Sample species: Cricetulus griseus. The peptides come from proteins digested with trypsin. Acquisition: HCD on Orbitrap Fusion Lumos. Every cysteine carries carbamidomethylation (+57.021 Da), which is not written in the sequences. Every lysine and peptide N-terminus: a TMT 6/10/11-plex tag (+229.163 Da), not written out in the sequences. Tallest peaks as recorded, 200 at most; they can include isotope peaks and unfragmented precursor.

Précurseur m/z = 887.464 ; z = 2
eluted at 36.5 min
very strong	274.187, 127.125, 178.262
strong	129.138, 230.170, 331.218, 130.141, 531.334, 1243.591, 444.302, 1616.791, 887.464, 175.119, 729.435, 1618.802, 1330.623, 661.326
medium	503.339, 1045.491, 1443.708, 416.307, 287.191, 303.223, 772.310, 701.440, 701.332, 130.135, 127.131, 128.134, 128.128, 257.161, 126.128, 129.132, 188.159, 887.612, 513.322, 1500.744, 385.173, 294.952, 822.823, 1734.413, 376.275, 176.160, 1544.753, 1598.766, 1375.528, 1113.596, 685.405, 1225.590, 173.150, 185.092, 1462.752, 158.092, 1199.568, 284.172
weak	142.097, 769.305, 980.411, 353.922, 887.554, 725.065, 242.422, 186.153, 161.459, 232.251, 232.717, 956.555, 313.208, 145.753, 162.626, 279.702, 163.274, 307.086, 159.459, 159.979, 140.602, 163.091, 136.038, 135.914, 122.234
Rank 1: TLSPTPSAEGSQDVR
Confidence: 99%
Close rivals: nothing close
Explained intensity: 71%
Backbone bonds with an ion: 7 of 14
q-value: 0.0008
Taxon: Cricetulus griseus
Measured neutral mass: 1772.913 Da
Assignments:
274.187	y2
127.125	reporter ion
129.138	reporter ion
230.170	whole tag
331.218	b1
130.141	reporter ion
531.334	b3
1243.591	y12
444.302	b2
887.464	precursor(2+)
175.119	y1
729.435	b5
1330.623	y13
661.326	y6
503.339	a3
1045.491	y10
1443.708	y14
416.307	a2
303.223	a1
701.440	a5
130.135	reporter ion
127.131	reporter ion
128.134	reporter ion
128.128	reporter ion
257.161	y2-17
126.128	reporter ion
129.132	reporter ion
513.322	b3-18
1500.744	b13
385.173	internal PSAE
1113.596	b9
1225.590	y12-18
185.092	internal SP
158.092	y1-17